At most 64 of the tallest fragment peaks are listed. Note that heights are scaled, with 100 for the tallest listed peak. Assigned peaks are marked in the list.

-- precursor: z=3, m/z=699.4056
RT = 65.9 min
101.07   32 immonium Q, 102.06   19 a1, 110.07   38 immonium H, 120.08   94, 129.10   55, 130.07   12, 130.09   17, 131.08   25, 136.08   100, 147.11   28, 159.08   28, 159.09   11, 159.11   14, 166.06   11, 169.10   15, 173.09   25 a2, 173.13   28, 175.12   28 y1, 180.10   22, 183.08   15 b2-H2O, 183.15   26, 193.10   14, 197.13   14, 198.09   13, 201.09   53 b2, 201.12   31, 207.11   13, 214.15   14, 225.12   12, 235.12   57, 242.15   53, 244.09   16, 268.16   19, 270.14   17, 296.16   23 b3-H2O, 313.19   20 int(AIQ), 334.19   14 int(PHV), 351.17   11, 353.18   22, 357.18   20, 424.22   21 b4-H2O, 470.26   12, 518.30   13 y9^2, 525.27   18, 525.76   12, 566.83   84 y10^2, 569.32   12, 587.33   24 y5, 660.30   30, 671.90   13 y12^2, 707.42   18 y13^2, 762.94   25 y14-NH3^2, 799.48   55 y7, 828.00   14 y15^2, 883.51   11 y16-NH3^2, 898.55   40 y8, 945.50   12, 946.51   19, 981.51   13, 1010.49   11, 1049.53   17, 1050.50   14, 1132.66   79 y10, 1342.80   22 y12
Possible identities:
1. EAIQLQAPIPHVVIGNQIR | 0.99
PTMs: none | Calculated mass: 2095.1902 Da | Intensity explained: 41% | Protein match: Mediator of RNA polymerase II transcription subunit 17 (MED17, Q9VEC1) | Observed mass: 2095.195 Da

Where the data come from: Source organism: Drosophila melanogaster. Proteolysis: trypsin. Measured on Q Exactive (HCD).